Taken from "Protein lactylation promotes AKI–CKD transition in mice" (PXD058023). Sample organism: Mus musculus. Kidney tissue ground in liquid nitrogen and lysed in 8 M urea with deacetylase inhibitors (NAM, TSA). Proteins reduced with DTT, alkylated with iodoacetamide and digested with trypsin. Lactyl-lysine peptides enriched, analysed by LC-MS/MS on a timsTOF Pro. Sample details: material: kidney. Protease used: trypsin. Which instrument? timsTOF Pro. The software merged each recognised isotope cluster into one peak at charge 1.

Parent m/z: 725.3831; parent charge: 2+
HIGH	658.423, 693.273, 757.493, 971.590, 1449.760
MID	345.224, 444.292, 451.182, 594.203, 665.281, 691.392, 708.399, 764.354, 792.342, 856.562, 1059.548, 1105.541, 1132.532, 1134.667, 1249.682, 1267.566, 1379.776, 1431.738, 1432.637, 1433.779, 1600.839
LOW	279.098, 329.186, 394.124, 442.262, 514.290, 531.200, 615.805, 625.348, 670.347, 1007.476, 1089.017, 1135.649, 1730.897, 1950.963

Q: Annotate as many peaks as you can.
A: 345.224 y3 +IGR; 444.292 y4 +V; 658.423 y5 +K[+86.0368]; 757.493 y6 +V; 856.562 y7 +V; 971.590 y8 +D; 1249.682 y10 +DY; 625.348 y10 2+; 594.203 b5; 693.273 b6 +V; 792.342 b7 +V; 1105.541 b9 +K[+86.0368]V; 665.281 a6; 1449.760 precursor; 279.098 int DY; 394.124 int DYD

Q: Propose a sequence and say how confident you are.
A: AEDYDVVK[+86.0368]VIGR
Chance of being right: 90%

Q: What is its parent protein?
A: Rho-associated protein kinase 2 (Rock2, P70336), residues 89 to 100.

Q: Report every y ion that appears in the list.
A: y3, y4, y5, y6, y7, y8 and y10.

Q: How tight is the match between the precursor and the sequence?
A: The calculated m/z comes out at 725.3828, for an error of +0.4 ppm.

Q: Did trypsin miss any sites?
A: None were missed.